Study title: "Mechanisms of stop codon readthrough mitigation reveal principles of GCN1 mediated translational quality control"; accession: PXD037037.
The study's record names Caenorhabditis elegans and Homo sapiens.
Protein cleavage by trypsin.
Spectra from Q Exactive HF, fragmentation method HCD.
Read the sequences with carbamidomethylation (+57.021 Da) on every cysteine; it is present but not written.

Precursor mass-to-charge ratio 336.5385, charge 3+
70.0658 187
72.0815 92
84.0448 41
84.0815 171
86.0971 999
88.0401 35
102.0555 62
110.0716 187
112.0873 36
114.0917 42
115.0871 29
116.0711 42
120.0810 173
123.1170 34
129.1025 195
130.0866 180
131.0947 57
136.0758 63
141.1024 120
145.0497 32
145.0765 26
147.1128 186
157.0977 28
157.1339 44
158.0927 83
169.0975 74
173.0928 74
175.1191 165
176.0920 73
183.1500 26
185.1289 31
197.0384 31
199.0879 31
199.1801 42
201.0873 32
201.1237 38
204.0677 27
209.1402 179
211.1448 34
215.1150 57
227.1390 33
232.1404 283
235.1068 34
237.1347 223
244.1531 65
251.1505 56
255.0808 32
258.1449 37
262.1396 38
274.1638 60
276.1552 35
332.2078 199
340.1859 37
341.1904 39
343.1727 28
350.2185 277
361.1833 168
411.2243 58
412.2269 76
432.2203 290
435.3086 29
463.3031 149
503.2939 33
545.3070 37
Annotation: y1 at 175.1191 | y2 at 232.1404 | y3 at 361.1833 | y4 at 432.2203 | y5 at 545.3070 | b2 at 237.1347 | b3 at 350.2185 | b4 at 463.3031 | y1-NH3 at 158.0927 | y2-NH3 at 215.1150 | y3-H2O at 343.1727 | b3-H2O at 332.2078 | a2 at 209.1402 | a4 at 435.3086 | int. LA-CO at 157.1339 | int. AE-CO at 173.0928 | int. LA at 185.1289 | int. AE at 201.0873 | immonium V at 72.0815 | immonium E-H2O at 84.0448 | immonium L/I at 86.0971 | immonium E at 102.0555 | immonium H at 110.0716 | immonium R-NH3 at 112.0873
Assignment: HVILLAEGR (99%)
Modifications: none | Calculated mass: 1006.5924 Da | Mass error: +1.3 ppm | Bonds covered: 7 of 8 | Taxon: Caenorhabditis elegans | Neutral mass: 1006.594 Da | Residues whose order the peaks leave open: H1-V2